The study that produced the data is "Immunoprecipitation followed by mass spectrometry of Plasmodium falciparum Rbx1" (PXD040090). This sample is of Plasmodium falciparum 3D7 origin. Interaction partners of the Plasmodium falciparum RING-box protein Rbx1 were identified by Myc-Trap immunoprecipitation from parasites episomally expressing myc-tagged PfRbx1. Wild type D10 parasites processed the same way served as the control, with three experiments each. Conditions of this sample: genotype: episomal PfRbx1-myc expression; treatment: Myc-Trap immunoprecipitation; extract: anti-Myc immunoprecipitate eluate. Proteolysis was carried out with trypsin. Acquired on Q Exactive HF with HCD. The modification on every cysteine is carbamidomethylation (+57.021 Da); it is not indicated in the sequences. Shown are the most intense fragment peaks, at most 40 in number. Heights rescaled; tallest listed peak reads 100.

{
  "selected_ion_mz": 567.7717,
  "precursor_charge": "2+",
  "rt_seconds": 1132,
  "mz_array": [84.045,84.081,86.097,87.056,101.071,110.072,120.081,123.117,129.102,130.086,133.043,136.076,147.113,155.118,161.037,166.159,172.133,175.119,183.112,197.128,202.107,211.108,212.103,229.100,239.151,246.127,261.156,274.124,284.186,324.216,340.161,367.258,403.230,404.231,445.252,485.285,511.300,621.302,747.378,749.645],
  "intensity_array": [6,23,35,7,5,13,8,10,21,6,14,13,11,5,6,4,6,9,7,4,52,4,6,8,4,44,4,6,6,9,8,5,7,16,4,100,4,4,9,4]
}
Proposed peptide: CLNPNQFNK
P(correct): 99%
Modifications: only the fixed ones
Cleavages seen: 4 of 8
Protein: Acyl-CoA synthetase (PF3D7_0619500, C6KT35)
Organism: Plasmodium falciparum
Neutral mass: 1133.529 Da
Order not shown by the fragments: C1-L2, P4-F7
Assignments: {"y1 +K": 147.11, "y2 +N": 261.16, "y6": 747.38, "b2 +CL": 274.12, "y1-H2O": 129.10, "y1-NH3": 130.09, "a1": 133.04, "a2": 246.13, "internal PNQ": 340.16, "imm Q-NH3": 84.05, "imm K-NH3": 84.08, "imm L/I": 86.10, "imm N": 87.06, "imm Q": 101.07, "imm F": 120.08}